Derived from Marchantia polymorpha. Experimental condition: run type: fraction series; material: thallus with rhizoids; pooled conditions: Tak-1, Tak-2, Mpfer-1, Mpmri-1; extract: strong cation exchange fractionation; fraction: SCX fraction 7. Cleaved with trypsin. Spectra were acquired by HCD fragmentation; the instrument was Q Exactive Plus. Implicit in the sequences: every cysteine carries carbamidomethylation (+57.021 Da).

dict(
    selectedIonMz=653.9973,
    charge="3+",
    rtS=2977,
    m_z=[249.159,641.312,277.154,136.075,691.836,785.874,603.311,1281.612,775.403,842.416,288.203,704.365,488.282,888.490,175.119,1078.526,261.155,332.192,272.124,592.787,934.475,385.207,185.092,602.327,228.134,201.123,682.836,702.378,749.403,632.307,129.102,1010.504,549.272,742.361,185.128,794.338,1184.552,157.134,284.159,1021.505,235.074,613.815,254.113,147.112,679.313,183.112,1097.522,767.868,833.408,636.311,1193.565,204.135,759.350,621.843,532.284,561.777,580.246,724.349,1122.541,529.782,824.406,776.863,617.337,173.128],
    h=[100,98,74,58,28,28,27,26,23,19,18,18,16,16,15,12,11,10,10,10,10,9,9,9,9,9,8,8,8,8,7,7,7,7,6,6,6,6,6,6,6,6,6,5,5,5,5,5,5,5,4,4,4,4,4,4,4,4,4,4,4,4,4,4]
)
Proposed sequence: IYLSTTPSSGGGHVN[+0.9840]GVAGGK
Confidence: 98%
Calculated monoisotopic mass: 1958.9698 Da | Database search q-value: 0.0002 | Protein: Nucleoporin Nup133/Nup155-like N-terminal domain-containing protein (AXG93_4031s1120, A0A176WFD6) | Precursor neutral mass: 1958.970 Da | Residues the ladder does not order: I1-Y2, G10-H13, G16-V17
Matched peaks: y1-H2O+ 129.102 | imm Y 136.075 | y1+ 147.112 | int. LS-CO 173.128 | int. LS-H2O 183.112 | int. PS 185.092 | int. LS 201.123 | y2+ 204.135 | int. GVA 228.134 | a2+ 249.159 | int. PSS-H2O 254.113 | y3+ 261.155 | int. PSS 272.124 | b2+ 277.154 | y4+ 332.192 | y6+ 488.282 | y13++ 549.272 | y14++ 592.787 | y7+ 603.311 | y15-H2O++ 632.307 | y15++ 641.312 | y16-H2O++ 682.836 | y16++ 691.836 | y8+ 702.378 | y17++ 742.361 | y18-H2O++ 776.863 | y18++ 785.874 | y19-H2O++ 833.408 | y19++ 842.416 | y12+ 1010.504 | y13+ 1097.522 | y14+ 1184.552 | y15+ 1281.612